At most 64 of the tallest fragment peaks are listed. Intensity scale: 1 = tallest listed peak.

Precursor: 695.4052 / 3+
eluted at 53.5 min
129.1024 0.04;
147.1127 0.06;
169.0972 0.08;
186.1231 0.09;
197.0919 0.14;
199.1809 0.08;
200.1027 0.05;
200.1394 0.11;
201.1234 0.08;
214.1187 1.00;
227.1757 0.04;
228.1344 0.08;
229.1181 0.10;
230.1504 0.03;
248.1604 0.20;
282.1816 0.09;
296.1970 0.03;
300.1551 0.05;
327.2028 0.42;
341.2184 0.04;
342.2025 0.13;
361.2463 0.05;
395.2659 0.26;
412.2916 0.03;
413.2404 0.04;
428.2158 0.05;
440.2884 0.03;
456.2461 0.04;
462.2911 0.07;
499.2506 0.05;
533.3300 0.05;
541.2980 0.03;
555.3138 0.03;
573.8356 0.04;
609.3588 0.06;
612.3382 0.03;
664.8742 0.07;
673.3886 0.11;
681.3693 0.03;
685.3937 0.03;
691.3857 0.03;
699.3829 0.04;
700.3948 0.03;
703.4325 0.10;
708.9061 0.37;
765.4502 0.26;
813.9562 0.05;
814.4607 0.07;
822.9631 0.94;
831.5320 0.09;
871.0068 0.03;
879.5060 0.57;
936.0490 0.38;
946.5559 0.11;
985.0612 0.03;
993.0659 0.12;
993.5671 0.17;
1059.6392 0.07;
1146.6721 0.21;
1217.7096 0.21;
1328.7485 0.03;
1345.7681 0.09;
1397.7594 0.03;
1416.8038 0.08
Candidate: VNLIDIAQASLDKGLATITK (0.99)
Monoisotopic mass: 2083.1889 Da; Precursor error: +2.3 ppm; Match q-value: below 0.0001; Observed mass: 2083.194 Da
Ion assignments:
129.1024 0.04 (y1-H2O);
147.1127 0.06 (y1);
169.0972 0.08 (?);
186.1231 0.09 (a2);
197.0919 0.14 (b2-NH3);
199.1809 0.08 (int. LI-CO);
200.1027 0.05 (int. AQ);
200.1394 0.11 (int. NL-CO);
201.1234 0.08 (int. SL);
214.1187 1.00 (b2);
227.1757 0.04 (int. LI);
228.1344 0.08 (int. NL);
229.1181 0.10 (int. ID);
230.1504 0.03 (y2-H2O);
248.1604 0.20 (y2);
282.1816 0.09 (?);
296.1970 0.03 (?);
300.1551 0.05 (int. DIA);
327.2028 0.42 (b3);
341.2184 0.04 (int. NLI);
342.2025 0.13 (int. LID);
361.2463 0.05 (y3);
395.2659 0.26 (?);
412.2916 0.03 (a4);
413.2404 0.04 (int. IDIA);
428.2158 0.05 (int. DIAQ);
440.2884 0.03 (b4);
456.2461 0.04 (int. NLID);
462.2911 0.07 (y4);
499.2506 0.05 (?);
533.3300 0.05 (y5);
541.2980 0.03 (?);
555.3138 0.03 (b5);
573.8356 0.04 (y11++);
609.3588 0.06 (y12++);
612.3382 0.03 (?);
664.8742 0.07 (y13-NH3++);
673.3886 0.11 (y13++);
681.3693 0.03 (?);
685.3937 0.03 (?);
691.3857 0.03 (b13++);
699.3829 0.04 (?);
700.3948 0.03 (y14-NH3++);
703.4325 0.10 (y7);
708.9061 0.37 (y14++);
765.4502 0.26 (y15++);
813.9562 0.05 (y16-H2O++);
814.4607 0.07 (y16-H2O++ iso1);
822.9631 0.94 (y16++);
831.5320 0.09 (y8);
871.0068 0.03 (?);
879.5060 0.57 (y17++);
936.0490 0.38 (y18++);
946.5559 0.11 (y9);
985.0612 0.03 (?);
993.0659 0.12 (y19++);
993.5671 0.17 (y19++ iso1);
1059.6392 0.07 (y10);
1146.6721 0.21 (y11);
1217.7096 0.21 (y12);
1328.7485 0.03 (y13-NH3);
1345.7681 0.09 (y13);
1397.7594 0.03 (?);
1416.8038 0.08 (y14)

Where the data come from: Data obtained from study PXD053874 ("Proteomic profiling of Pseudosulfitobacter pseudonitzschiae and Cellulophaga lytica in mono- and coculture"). The study's record names Cellulophaga lytica and Pseudosulfitobacter pseudonitzschiae. Recorded for this sample: material: cells from agar colonies; medium: RMAR agar (1.2% agar). Protease for the digest: trypsin. Fragment spectra were generated by HCD and measured on Orbitrap Exploris 480.